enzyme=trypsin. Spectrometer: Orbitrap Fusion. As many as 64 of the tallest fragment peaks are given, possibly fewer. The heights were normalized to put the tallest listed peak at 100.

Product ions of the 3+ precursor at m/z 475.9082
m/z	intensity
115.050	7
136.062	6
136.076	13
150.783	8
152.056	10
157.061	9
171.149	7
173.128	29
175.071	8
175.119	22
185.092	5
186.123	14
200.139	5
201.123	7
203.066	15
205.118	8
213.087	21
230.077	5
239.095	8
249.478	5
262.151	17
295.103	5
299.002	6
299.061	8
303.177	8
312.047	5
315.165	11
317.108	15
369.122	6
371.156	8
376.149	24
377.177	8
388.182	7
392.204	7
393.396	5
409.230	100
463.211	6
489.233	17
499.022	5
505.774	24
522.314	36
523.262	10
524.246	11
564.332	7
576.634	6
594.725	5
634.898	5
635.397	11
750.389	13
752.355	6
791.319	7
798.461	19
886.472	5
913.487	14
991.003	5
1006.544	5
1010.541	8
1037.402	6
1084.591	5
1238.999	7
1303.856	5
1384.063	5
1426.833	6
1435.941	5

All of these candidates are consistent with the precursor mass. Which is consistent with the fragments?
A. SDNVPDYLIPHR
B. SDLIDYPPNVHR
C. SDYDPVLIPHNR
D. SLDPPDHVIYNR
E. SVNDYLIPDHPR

Result: A, SDNVPDYLIPHR.

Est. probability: 99%
Explained peaks:
m/z 175.119: y1
m/z 409.230: y3
m/z 205.118: y3²⁺
m/z 522.314: y4
m/z 635.397: y5
m/z 798.461: y6
m/z 913.487: y7
m/z 1010.541: y8
m/z 505.774: y8²⁺
m/z 203.066: b2
m/z 317.108: b3
m/z 791.319: b7
m/z 392.204: y3-NH3
m/z 175.071: a2
m/z 185.092: int. PD-CO
m/z 213.087: int. PD
m/z 230.077: int. DN
m/z 376.149: int. PDY
m/z 489.233: int. PDYL
m/z 136.076: immonium Y